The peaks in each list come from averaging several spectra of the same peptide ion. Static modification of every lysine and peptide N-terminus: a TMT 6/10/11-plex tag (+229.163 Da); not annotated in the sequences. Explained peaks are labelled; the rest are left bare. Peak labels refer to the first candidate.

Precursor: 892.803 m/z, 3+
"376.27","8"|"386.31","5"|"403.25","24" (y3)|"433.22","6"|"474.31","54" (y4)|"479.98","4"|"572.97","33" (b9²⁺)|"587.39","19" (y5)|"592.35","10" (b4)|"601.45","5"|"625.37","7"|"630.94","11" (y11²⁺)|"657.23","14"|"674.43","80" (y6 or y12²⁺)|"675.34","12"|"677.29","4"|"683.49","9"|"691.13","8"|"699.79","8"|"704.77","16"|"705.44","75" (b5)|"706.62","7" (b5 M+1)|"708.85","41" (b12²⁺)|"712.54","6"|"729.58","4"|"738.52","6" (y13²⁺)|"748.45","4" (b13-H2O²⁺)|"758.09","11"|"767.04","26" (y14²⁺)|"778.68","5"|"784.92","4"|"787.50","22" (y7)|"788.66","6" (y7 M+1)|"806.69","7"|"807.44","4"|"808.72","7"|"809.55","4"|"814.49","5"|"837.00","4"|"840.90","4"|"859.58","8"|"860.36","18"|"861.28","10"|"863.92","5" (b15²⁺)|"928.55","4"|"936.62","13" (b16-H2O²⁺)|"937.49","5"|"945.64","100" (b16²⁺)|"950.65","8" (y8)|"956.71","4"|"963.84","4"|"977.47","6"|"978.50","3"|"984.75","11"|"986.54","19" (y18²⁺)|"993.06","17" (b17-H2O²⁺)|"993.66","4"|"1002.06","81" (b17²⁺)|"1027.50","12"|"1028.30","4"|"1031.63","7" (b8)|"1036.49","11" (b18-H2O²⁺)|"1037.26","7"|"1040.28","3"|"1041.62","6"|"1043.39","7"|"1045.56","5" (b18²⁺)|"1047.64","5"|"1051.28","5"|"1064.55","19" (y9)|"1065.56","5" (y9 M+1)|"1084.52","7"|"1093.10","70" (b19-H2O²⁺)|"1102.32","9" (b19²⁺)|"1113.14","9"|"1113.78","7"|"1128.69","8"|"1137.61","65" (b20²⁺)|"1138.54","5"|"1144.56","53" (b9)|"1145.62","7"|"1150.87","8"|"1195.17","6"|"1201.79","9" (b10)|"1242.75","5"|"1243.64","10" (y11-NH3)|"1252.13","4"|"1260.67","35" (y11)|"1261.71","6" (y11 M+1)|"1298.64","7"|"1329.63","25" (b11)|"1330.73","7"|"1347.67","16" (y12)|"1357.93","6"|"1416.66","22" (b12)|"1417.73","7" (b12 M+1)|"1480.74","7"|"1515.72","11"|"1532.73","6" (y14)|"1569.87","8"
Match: FSGALPDNIGQSPVNYLSLANNR
P(correct): 99%
PTMs: only the fixed ones; Elemental formula: C115[13C]4H187N32[15N]O37; Intensity explained: 72%; Backbone bonds with an ion: 14 of 22; Residues the ladder does not order: F1-A4, P6-N8, P13-V14, N21-R23

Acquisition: The sample under study is from Zea mays. Peptides were fragmented with CID. Low-resolution MS/MS; allow 0.5 m/z on fragment masses.